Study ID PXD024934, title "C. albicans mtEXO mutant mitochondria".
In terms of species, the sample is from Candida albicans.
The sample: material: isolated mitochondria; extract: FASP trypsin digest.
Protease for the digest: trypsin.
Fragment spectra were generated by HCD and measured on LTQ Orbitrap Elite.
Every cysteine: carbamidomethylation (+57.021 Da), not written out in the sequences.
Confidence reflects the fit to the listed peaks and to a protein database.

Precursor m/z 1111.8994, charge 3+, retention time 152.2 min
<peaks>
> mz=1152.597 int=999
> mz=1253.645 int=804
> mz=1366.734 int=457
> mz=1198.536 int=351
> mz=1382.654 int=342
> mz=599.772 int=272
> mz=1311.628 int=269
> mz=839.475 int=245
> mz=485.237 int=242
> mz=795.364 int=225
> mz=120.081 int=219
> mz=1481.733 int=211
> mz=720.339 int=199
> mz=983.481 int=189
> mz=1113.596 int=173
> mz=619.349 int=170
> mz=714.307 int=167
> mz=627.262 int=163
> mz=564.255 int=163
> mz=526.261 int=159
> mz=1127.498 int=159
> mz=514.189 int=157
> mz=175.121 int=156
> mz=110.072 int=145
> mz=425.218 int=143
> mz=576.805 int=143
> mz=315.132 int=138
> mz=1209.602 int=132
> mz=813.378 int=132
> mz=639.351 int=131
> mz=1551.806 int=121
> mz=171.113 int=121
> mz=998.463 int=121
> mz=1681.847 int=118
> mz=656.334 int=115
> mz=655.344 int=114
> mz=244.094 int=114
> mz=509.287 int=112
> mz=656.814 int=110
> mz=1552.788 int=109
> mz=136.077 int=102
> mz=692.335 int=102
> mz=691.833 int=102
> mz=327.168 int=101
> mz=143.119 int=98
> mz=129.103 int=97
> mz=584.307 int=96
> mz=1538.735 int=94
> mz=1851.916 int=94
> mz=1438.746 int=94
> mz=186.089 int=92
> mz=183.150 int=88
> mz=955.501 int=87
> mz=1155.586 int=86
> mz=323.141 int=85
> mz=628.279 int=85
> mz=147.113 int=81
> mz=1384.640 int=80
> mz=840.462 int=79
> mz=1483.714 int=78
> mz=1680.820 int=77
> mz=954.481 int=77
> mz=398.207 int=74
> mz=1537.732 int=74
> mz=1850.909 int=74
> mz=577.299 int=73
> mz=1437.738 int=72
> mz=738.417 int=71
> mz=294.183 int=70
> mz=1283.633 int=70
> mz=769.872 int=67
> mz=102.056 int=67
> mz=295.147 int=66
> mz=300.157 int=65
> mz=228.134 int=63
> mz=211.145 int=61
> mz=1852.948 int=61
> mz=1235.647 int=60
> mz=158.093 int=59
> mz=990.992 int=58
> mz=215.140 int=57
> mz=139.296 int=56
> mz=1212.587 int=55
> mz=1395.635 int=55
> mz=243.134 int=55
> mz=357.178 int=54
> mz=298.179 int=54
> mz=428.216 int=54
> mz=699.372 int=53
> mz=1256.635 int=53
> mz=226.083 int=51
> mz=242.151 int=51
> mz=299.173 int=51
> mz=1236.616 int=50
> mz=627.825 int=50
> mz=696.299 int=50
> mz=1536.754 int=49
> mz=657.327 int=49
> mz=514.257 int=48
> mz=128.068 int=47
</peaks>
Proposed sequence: GFCHLSVGQE[+14.0157]AIAVGIENAITPTDTVITSYR
Reliability: fair, 65%
Not ruled out: GFCHLSVGQEAIAVGIE[+14.0157]NAITPTDTVITSYR - speculative, 10%
Localization is not certain.
Precursor neutral mass: 3332.676 Da
Labelled peaks (top candidate):
ion	m/z
y(1)+	175.121
y(3)+	425.218
y(4)+	526.261
y(5)+	639.351
y(6)+	738.417
y(7)+	839.475
y(8)+	954.481
y(10)+	1152.597
y(10)++	576.805
y(11)+	1253.645
y(12)+	1366.734
y(13)+	1437.738
y(14)+	1551.806
y(15)+	1680.820
b(12)++	657.327
b(13)+	1384.640
b(14)+	1483.714
y(1)-NH3+	158.093
y(11)-H2O+	1235.647
y(11)-NH3+	1236.616
internal AVG	228.134
internal NAI	299.173
internal GIE	300.157
internal ENA	315.132
internal IEN	357.178
internal VGQE[+14.0157]	428.216
internal PTDTV	514.257
imm(E)	102.056
imm(H)	110.072
imm(F)	120.081
imm(Y)	136.077
y(13)+ M+1	1438.746